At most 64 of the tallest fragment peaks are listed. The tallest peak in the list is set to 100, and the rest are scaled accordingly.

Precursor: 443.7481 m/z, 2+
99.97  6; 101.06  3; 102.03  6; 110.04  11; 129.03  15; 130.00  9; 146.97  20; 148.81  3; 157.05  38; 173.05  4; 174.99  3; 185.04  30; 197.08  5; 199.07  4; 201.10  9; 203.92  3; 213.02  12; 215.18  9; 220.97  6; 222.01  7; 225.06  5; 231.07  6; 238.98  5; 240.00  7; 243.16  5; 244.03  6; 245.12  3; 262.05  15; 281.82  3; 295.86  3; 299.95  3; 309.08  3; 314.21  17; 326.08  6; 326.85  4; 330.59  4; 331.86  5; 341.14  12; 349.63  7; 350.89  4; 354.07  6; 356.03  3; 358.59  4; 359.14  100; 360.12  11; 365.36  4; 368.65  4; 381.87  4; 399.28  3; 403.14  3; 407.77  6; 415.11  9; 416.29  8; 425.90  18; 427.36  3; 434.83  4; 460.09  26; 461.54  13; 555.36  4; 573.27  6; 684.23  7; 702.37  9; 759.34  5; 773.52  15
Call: LAEITPDK, 99%
Mods: none | Chemical formula: C39H67N9O14 | Monoisotopic mass: 885.4807 Da | Precursor error: +1.0 ppm | Bond coverage: 7 of 7 | Observed mass: 885.482 Da | Termini: one end was not made by the enzyme | Order not shown by the fragments: none
Assignments: 359.14 y3 | 157.05 a2 | 185.04 b2 | 460.09 y4 | 146.97 y1 | 314.21 b3 | 262.05 y2 | 129.03 y1-H2O | 773.52 y7 | 341.14 y3-H2O | 360.12 y3 M+1 | 702.37 y6 | 684.23 y6-H2O | 573.27 y5 | 244.03 y2-H2O | 427.36 b4

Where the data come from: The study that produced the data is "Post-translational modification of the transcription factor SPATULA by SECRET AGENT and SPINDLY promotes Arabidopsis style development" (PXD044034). The specimen is from Arabidopsis thaliana. Sample details: material: inflorescence. Digestion protease: trypsin. The instrument was Orbitrap Fusion, and the fragmentation method was HCD. MS2 resolution: low (0.5 m/z tolerance).